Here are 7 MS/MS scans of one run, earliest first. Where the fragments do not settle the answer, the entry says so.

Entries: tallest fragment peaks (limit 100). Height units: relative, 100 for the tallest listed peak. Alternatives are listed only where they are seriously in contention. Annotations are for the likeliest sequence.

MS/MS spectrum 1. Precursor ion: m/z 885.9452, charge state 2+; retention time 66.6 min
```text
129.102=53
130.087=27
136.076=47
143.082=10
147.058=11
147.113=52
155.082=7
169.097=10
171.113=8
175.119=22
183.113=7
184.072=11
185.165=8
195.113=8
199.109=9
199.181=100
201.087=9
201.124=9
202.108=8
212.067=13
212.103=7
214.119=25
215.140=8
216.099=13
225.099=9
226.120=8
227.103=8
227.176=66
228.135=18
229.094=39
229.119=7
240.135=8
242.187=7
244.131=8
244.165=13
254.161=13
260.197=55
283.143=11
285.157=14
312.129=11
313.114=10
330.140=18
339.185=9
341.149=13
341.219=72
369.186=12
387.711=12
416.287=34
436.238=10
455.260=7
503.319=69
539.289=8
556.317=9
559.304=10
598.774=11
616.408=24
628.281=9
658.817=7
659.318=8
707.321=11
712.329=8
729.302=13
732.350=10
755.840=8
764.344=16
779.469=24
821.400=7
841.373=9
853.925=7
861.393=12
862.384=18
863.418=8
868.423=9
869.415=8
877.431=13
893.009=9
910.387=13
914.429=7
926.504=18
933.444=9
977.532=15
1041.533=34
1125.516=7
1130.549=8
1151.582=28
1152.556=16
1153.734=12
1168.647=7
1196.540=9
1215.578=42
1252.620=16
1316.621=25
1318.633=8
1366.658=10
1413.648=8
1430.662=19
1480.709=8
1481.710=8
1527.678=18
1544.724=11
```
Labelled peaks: [(147.113, "y1 +K"), (260.197, "y2 +I"), (416.287, "y4 +GV"), (503.319, "y5 +S"), (616.408, "y6 +L"), (779.469, "y7 +Y"), (926.504, "y8 +M[+15.9949]"), (1041.533, "y9 +D"), (1215.578, "y10 +C[+71.0371]"), (1316.621, "y11 +T"), (658.817, "y11++"), (1430.662, "y12 +N"), (1544.724, "y13 +N"), (227.176, "b2 +LL"), (341.219, "b3 +N"), (455.260, "b4 +N"), (129.102, "y1-H2O"), (130.087, "y1-NH3"), (242.187, "y2-H2O"), (977.532, "y9-CH4SO"), (1151.582, "y10-CH4SO"), (1252.620, "y11-CH4SO"), (1413.648, "y12-NH3"), (707.321, "y12-NH3++"), (1480.709, "y13-CH4SO"), (1527.678, "y13-NH3"), (764.344, "y13-NH3++"), (539.289, "b5-NH3"), (199.181, "a2"), (877.431, "precursor-NH3++"), (183.113, "int(LS-H2O)"), (201.124, "int(LS)"), (216.099, "int(NT)"), (226.120, "int(SGV-H2O)"), (228.135, "int(LN)"), (229.094, "int(NN)"), (244.131, "int(SGV)"), (312.129, "int(NNT-H2O)"), (330.140, "int(NNT)"), (136.076, "imm. Y"), (659.318, "y11++ 13C"), (1481.710, "y13-CH4SO 13C")]
Peptide: LLNNTC[+71.0371]DM[+15.9949]YLSGVIK (confidence 75%)

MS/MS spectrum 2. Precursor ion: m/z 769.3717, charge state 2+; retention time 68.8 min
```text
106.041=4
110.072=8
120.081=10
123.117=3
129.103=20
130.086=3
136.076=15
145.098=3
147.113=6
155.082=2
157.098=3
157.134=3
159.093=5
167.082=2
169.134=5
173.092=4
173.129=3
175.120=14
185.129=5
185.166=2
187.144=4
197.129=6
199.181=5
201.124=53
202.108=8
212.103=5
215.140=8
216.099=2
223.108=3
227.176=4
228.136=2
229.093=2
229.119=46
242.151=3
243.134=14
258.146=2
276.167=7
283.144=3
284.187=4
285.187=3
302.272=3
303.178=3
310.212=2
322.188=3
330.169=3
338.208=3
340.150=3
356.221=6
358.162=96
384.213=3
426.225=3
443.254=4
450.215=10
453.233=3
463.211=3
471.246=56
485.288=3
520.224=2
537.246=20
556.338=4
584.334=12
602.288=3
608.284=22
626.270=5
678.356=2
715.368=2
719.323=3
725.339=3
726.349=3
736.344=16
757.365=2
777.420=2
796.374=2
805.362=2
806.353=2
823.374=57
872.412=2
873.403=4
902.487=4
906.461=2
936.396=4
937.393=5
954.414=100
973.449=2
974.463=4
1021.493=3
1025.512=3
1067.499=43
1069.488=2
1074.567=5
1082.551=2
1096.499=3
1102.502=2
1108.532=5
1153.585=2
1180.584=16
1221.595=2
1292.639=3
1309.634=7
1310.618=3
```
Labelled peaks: [(175.120, "y1 +R"), (276.167, "y2 +T"), (450.215, "y3 +C[+71.0371]"), (537.246, "y4 +S"), (608.284, "y5 +A"), (736.344, "y6 +Q"), (823.374, "y7 +S"), (954.414, "y8 +M"), (1067.499, "y9 +I"), (1180.584, "y10 +L"), (1309.634, "y11 +E"), (229.119, "b2 +DI"), (358.162, "b3 +E"), (471.246, "b4 +L"), (584.334, "b5 +I"), (715.368, "b6 +M"), (520.224, "y4-NH3"), (719.323, "y6-NH3"), (805.362, "y7-H2O"), (806.353, "y7-NH3"), (936.396, "y8-H2O"), (937.393, "y8-NH3"), (340.150, "b3-H2O"), (453.233, "b4-H2O"), (201.124, "a2"), (330.169, "a3"), (443.254, "a4"), (556.338, "a5"), (199.181, "int(LI-CO)"), (215.140, "int(IE-CO)"), (216.099, "int(SQ)"), (227.176, "int(LI)"), (243.134, "int(IE)"), (338.208, "int(IEL-H2O)"), (356.221, "int(IEL)")]
Peptide: DIELIMSQASC[+71.0371]TR (confidence 90%)
Matched intensity: 73%

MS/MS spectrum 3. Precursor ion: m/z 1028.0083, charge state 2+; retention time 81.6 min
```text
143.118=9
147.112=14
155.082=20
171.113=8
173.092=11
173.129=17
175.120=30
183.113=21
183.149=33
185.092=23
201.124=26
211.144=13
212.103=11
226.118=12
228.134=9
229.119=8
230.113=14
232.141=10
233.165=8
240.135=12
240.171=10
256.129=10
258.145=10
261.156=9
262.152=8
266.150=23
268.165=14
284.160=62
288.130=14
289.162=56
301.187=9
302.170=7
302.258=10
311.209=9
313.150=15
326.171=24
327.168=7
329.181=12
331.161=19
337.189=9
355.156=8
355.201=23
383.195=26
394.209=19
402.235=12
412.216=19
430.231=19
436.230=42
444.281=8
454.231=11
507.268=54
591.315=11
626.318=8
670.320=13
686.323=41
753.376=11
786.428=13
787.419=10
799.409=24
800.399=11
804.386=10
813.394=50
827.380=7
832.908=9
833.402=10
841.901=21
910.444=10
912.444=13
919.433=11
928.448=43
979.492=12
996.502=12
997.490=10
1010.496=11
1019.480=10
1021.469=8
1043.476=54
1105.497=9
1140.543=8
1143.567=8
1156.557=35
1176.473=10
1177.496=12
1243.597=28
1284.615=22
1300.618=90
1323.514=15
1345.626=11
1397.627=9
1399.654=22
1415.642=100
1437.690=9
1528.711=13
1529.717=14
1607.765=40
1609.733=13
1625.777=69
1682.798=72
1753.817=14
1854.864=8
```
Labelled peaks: no assignments
Peptide: no reliable match

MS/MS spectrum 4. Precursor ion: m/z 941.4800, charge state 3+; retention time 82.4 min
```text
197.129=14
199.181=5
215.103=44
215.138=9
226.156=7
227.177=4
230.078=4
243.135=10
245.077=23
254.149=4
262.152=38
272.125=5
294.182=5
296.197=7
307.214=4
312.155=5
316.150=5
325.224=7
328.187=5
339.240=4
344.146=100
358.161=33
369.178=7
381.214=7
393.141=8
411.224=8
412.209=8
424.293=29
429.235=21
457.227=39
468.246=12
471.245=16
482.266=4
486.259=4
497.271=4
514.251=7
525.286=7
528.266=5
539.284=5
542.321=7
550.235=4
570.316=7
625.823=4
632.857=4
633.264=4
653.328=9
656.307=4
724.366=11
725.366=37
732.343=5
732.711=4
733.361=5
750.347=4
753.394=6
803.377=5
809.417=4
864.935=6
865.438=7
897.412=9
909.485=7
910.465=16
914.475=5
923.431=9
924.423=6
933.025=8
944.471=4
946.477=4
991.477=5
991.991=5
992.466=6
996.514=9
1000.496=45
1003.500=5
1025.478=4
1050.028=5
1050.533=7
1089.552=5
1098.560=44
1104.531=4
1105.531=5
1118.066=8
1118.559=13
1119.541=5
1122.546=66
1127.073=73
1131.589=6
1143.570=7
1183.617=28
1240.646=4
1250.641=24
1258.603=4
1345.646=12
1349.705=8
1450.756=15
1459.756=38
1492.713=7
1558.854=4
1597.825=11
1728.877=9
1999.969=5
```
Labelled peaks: [(294.182, "y2 +FK"), (381.214, "y3 +S"), (468.246, "y4 +S"), (539.284, "y5 +A"), (653.328, "y6 +N"), (809.417, "y8 +GV"), (910.465, "y9 +T"), (1122.546, "y11 +PD"), (1250.641, "y12 +K"), (625.823, "y12++"), (1349.705, "y13 +V"), (1450.756, "y14 +T"), (1597.825, "y15 +F"), (1728.877, "y16 +M"), (864.935, "y16++"), (914.475, "y17++ +V"), (1999.969, "y19 +N[+0.9840]G"), (1000.496, "y19++"), (1050.028, "y20++ +V"), (1098.560, "y21++ +P"), (1127.073, "y22++ +G"), (1183.617, "y23++ +L"), (215.103, "b2 +VD"), (344.146, "b3 +E"), (457.227, "b4 +I"), (570.316, "b5 +L"), (1104.531, "y11-H2O"), (991.991, "y19-NH3++"), (1089.552, "y21-H2O++"), (1118.066, "y22-H2O++"), (1118.559, "y22-NH3++"), (316.150, "a3"), (429.235, "a4"), (542.321, "a5"), (197.129, "int(PV)"), (199.181, "int(IL-CO)"), (215.138, "int(EI-CO)"), (226.156, "int(KP)"), (227.177, "int(IL)"), (243.135, "int(EI)"), (245.077, "int(DE)"), (254.149, "int(GPV)"), (272.125, "int(VN[+0.9840]G)"), (312.155, "int(PVN[+0.9840])"), (325.224, "int(VKP)"), (358.161, "int(DEI)"), (369.178, "int(GPVN[+0.9840])"), (471.245, "int(DEIL)"), (865.438, "y16++ 13C"), (1050.533, "y20++ 13C"), (1105.531, "y11-H2O 13C")]
Peptide: VDEILGPVN[+0.9840]GVMFTVKPDTGVNASSFK (confidence 95%)
Matched intensity: 67%

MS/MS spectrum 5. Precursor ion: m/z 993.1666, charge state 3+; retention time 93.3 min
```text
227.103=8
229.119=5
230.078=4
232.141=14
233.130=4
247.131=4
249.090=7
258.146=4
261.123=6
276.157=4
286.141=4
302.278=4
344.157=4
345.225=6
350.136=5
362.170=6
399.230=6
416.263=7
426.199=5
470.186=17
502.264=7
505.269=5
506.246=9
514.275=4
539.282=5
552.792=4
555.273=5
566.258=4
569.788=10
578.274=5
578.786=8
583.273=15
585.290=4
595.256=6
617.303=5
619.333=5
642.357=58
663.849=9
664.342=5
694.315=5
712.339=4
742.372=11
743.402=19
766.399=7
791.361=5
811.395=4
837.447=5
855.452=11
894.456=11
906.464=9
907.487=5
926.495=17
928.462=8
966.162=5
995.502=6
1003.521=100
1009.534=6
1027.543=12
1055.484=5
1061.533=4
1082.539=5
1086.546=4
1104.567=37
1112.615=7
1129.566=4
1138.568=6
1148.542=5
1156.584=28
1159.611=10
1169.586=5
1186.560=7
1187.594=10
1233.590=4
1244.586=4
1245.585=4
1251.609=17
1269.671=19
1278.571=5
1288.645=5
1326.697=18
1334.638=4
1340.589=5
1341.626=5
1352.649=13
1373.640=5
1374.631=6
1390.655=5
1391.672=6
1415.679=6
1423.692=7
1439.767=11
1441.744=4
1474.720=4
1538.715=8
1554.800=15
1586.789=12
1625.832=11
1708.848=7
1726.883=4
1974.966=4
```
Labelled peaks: [(232.141, "y2 +GR"), (345.225, "y3 +L"), (416.263, "y4 +A"), (642.357, "y6 +PE"), (743.402, "y7 +T"), (906.464, "y8 +Y"), (1003.521, "y9 +P"), (502.264, "y9++"), (1104.567, "y10 +T"), (552.792, "y10++"), (1251.609, "y11 +M[+15.9949]"), (1352.649, "y12 +T"), (1423.692, "y13 +A"), (712.339, "y13++"), (1538.715, "y14 +D"), (399.230, "b3 +EIR"), (742.372, "b6 +VED"), (855.452, "b7 +L"), (926.495, "b8 +A"), (1027.543, "b9 +T"), (514.275, "b9++"), (1156.584, "b10 +E"), (1269.671, "b11 +L"), (1326.697, "b12 +G"), (663.849, "b12++"), (1439.767, "b13 +L"), (1554.800, "b14 +D"), (1625.832, "b15 +A"), (1726.883, "b16 +T"), (1974.966, "b18 +M[+15.9949]T"), (1086.546, "y10-H2O"), (1233.590, "y11-H2O"), (617.303, "y11-H2O++"), (1288.645, "y12-CH4SO"), (1334.638, "y12-H2O"), (1474.720, "y14-CH4SO"), (837.447, "b7-H2O"), (1009.534, "b9-H2O"), (505.269, "b9-H2O++"), (1138.568, "b10-H2O"), (569.788, "b10-H2O++"), (928.462, "b17-H2O++"), (227.103, "int(PE)"), (229.119, "int(VE)"), (233.130, "int(PY-CO)"), (249.090, "int(TM[+15.9949])"), (261.123, "int(PY)"), (286.141, "int(GLD)"), (344.157, "int(TPY-H2O)"), (350.136, "int(TM[+15.9949]T)"), (362.170, "int(TPY)")]
Peptide: EIRVEDLATELGLDATM[+15.9949]TPYTPEALGR (confidence 99%)
Matched intensity: 67%

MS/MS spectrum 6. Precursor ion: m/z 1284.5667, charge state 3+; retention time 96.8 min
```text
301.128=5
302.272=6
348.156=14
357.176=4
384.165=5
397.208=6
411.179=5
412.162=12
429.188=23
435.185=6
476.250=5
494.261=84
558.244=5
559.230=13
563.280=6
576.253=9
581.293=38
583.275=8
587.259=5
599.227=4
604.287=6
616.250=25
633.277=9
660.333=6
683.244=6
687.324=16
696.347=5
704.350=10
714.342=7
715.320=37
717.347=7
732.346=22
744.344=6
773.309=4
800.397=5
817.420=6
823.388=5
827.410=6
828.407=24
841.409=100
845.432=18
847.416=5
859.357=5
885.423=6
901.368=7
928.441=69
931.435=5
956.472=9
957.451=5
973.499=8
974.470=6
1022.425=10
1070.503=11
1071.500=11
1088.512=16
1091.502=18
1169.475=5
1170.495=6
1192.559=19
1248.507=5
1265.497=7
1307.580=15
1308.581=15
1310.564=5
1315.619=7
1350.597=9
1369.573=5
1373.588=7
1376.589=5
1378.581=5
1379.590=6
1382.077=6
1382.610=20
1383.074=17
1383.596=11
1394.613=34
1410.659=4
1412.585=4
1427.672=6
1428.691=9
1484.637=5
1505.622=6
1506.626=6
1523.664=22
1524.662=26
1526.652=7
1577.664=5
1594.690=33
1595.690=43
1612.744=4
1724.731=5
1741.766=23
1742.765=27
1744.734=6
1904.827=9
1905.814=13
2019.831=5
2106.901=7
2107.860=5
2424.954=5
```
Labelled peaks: [(397.208, "y3 +YSK"), (494.261, "y4 +P"), (581.293, "y5 +S"), (841.409, "y7 +PY"), (928.441, "y8 +S"), (1091.502, "y9 +Y"), (1192.559, "y10 +T"), (1307.580, "y11 +D"), (1394.613, "y12 +S"), (1523.664, "y13 +E"), (1594.690, "y14 +A"), (1741.766, "y15 +F"), (1904.827, "y16 +Y"), (1382.077, "y25++"), (429.188, "b3 +QNW"), (576.253, "b4 +F"), (633.277, "b5 +G"), (732.346, "b6 +V"), (845.432, "b7 +I"), (973.499, "b9 +GA"), (1088.512, "b10 +D"), (476.250, "y4-H2O"), (563.280, "y5-H2O"), (1376.589, "y12-H2O"), (1506.626, "y13-NH3"), (1577.664, "y14-NH3"), (1724.731, "y15-NH3"), (1373.588, "y25-NH3++"), (411.179, "b3-H2O"), (412.162, "b3-NH3"), (558.244, "b4-H2O"), (559.230, "b4-NH3"), (616.250, "b5-NH3"), (714.342, "b6-H2O"), (715.320, "b6-NH3"), (828.407, "b7-NH3"), (885.423, "b8-NH3"), (956.472, "b9-NH3"), (1070.503, "b10-H2O"), (1071.500, "b10-NH3"), (1410.659, "b13-NH3"), (704.350, "a6"), (301.128, "int(NW)"), (348.156, "int(FAE)"), (357.176, "int(IGAD)"), (435.185, "int(FAES)"), (1308.581, "y11 13C"), (1524.662, "y13 13C"), (1595.690, "y14 13C"), (1742.765, "y15 13C")]
Peptide: QNWFGVIGADPELGGGM[+15.9949]SNYFAESDTYSPYSPYSK with an M+1 precursor (confidence 80%)

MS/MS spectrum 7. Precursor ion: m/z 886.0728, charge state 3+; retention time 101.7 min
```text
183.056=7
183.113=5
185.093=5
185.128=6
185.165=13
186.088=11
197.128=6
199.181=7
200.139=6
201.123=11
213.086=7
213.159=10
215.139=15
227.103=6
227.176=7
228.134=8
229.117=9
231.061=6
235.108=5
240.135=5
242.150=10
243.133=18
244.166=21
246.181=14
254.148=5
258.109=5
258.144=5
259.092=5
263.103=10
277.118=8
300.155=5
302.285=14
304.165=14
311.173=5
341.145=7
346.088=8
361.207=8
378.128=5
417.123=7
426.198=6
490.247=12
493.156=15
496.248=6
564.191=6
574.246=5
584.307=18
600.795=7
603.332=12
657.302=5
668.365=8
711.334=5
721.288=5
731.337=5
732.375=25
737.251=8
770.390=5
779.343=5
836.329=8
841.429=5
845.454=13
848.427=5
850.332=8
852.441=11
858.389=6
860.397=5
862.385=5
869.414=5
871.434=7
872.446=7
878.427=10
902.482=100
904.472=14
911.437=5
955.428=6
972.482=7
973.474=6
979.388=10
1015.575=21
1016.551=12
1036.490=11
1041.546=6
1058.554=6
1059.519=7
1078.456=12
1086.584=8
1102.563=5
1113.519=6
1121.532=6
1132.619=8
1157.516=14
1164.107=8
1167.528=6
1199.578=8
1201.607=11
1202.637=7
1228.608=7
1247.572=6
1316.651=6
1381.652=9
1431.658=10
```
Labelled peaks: [(246.181, "y2 +VK"), (361.207, "y3 +D"), (490.247, "y4 +E"), (603.332, "y5 +L"), (732.375, "y6 +E"), (845.454, "y7 +I"), (902.482, "y8 +G"), (1015.575, "y9 +I"), (1086.584, "y10 +A"), (1316.651, "y12 +DD"), (1431.658, "y13 +D"), (243.133, "b2 +LE"), (850.332, "b7"), (979.388, "b8 +E"), (1078.456, "b9 +V"), (215.139, "a2"), (242.150, "int(AIG)"), (300.155, "int(DAI)"), (346.088, "int(DDD)"), (378.128, "int(FDD)"), (417.123, "int(DDDA)"), (493.156, "int(FDDD)")]
Peptide: LESDEFEEVFDDDAIGIELEDVK (confidence 99%)
Matched intensity: 37%

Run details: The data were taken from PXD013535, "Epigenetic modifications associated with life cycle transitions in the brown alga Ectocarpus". Derived from Ectocarpus siliculosus. Cleavage enzyme: trypsin. Acquisition details: instrument Q Exactive HF-X, fragmentation HCD.